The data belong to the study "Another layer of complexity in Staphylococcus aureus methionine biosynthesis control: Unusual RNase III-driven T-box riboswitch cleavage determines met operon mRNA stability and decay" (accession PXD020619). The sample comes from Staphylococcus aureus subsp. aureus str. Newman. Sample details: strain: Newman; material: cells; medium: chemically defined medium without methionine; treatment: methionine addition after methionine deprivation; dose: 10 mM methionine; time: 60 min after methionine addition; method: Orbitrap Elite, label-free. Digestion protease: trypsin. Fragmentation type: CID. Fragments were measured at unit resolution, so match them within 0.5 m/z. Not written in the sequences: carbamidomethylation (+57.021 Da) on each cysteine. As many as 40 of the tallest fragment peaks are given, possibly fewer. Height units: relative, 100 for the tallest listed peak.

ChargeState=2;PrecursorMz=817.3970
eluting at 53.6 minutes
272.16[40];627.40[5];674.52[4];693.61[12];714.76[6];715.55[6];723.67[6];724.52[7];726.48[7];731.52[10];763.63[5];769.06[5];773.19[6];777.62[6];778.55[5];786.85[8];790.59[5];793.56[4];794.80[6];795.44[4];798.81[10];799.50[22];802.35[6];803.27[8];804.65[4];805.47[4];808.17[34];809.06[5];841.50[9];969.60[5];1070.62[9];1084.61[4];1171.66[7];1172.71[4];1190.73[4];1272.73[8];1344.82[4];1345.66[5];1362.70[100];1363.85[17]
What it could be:
* FTITTTKDVYECR (secure, 99%)
Modified residues: only the fixed ones
Formula: C71H112N18O24S
Calculated monoisotopic mass: 1632.7818 Da
Precursor error: -1.4 ppm
Matched intensity: 24%
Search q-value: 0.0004
Protein's organism: Staphylococcus aureus
Neutral mass: 1632.779 Da
Stretches of unproven order: F1-T2, Y10-R13
Fragment matches: 627.40 is y4, 693.61 is y11++, 726.48 is y5, 793.56 is b7, 808.17 is precursor-H2O++, 841.50 is y6, 969.60 is y7, 1070.62 is y8, 1171.66 is y9, 1172.71 is y9 13C, 1272.73 is y10